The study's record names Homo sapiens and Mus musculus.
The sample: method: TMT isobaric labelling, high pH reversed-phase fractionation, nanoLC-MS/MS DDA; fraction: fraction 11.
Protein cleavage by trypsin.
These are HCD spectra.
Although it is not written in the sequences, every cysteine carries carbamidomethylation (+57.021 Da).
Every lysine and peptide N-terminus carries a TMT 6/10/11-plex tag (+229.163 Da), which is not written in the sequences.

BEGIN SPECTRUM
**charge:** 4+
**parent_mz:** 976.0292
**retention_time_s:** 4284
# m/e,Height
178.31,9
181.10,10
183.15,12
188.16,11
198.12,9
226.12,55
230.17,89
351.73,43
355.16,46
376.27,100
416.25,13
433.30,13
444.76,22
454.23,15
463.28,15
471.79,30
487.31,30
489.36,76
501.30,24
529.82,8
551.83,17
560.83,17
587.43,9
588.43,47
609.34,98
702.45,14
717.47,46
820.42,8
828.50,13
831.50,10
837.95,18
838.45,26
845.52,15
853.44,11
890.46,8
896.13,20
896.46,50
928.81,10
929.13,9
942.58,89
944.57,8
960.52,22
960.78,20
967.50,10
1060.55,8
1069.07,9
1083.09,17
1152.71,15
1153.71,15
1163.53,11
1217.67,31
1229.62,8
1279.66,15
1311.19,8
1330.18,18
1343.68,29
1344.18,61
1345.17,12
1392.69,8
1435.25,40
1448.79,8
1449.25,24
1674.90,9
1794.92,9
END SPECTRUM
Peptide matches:
* KDEGLTNGGTLEPAM(ox)PNTYGVEPLPQEVLK, 90%
Mods: oxidation on M15 | Theoretical neutral mass: 3900.0799 Da | Precursor mass error: +2.0 ppm | Intensity explained: 47% | Bonds covered: 12 of 29 | Organism: Mus musculus
Fragment annotation:
cleaved tag: 230.17
b2^2: 351.73
int. PQE: 355.16
y1: 376.27
b3^2: 416.25
b4^2: 444.76
int. PQEV: 454.23
y6-NH3^2: 463.28
y6^2: 471.79
y2: 489.36
b5^2: 501.30
b6^2: 551.83
b1: 587.43
y3: 588.43
b2: 702.45
y4: 717.47
y5-NH3: 828.50
b3: 831.50
y6: 942.58
y8: 1152.71
y8 iso1: 1153.71